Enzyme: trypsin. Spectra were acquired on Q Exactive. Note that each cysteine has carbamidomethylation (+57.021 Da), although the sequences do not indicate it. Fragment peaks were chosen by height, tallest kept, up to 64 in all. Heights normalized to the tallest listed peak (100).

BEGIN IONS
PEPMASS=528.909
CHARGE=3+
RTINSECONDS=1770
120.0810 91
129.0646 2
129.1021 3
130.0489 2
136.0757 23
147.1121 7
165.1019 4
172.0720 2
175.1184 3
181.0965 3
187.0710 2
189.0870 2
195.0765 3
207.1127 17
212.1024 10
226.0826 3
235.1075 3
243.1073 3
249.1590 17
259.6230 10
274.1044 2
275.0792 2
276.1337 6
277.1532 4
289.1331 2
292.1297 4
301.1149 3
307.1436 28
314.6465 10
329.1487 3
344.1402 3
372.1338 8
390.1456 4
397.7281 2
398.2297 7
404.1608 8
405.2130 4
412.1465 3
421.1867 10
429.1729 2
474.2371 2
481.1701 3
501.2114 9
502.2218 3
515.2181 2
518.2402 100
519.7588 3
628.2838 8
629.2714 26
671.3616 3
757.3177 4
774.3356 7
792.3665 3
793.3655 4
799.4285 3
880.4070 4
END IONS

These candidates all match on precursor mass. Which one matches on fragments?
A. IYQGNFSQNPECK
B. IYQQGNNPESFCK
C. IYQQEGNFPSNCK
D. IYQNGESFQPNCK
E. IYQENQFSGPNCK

D
Matched b and y ions per candidate: 4 for A, 4 for B, 5 for C, 9 for D and 7 for E.

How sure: 0.99
Peaks accounted for:
immonium F	120.0810
y1-18	129.1021
immonium Y	136.0757
y1	147.1121
internal NG	172.0720
internal GE	187.0710
internal SF-28	207.1127
internal PN	212.1024
internal SF	235.1075
internal QN	243.1073
a2	249.1590
y4^2	259.6230
internal GES	274.1044
internal NC	275.0792
internal FQ	276.1337
b2	277.1532
y2-18	289.1331
internal YQ	292.1297
internal NGE	301.1149
y2	307.1436
internal PNC	372.1338
y3-17	404.1608
b3	405.2130
y3	421.1867
internal QNGE	429.1729
y4-17	501.2114
y4	518.2402
y5-17	629.2714
b7-18	774.3356
y6	793.3655
y7	880.4070